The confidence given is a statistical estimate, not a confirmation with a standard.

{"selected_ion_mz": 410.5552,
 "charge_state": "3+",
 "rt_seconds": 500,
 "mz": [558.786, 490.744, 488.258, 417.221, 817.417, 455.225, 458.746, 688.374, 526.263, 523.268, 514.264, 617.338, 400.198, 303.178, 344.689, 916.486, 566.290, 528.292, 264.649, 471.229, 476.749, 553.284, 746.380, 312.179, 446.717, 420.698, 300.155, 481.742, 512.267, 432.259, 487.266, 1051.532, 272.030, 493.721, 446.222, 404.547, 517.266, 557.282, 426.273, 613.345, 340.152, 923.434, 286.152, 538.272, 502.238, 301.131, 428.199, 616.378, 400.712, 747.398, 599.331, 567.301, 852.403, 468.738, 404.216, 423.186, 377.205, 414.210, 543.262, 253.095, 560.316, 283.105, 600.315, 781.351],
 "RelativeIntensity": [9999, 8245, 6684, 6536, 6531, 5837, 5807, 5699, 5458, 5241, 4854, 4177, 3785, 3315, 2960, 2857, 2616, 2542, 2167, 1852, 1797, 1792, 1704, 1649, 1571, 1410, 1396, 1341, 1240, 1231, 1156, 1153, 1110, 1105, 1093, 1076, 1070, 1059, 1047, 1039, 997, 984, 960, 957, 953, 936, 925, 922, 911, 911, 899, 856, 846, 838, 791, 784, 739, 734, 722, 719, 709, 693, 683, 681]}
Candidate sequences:
1) IAEVEAGQKER, probability 99%
Calculated mass: 1228.6412 Da
Matched intensity: 38%
Bond coverage: 8 of 10
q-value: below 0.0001
Precursor neutral mass: 1228.644 Da
Interpreted peaks:
- y2-18, 286.152
- internal AEV, 300.155
- y6(2+), 344.689
- p-18(3+), 404.547
- y3, 432.259
- y8(2+), 458.746
- y9-18(2+), 514.264
- y9(2+), 523.268
- y10(2+), 558.786
- y4, 560.316
- y5-18, 599.331
- y5-17, 600.315
- y5, 617.338
- y6, 688.374
- y7, 817.417
- y8, 916.486

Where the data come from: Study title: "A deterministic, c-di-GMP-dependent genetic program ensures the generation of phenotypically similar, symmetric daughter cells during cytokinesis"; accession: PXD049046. The sample was obtained from Myxococcus xanthus. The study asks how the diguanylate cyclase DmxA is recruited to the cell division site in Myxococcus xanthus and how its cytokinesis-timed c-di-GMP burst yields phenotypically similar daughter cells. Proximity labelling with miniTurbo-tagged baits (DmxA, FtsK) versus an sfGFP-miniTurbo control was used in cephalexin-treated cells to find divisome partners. The sample: material: cells; treatment: biotin 100 µM and cephalexin 35 µg/ml; time: 4 h; medium: 1% CTT liquid medium; extract: streptavidin enrichment of biotinylated proteins, on-bead tryptic digest. Digestion was done with trypsin. The spectra come from Orbitrap Exploris 480, and fragmentation was by HCD.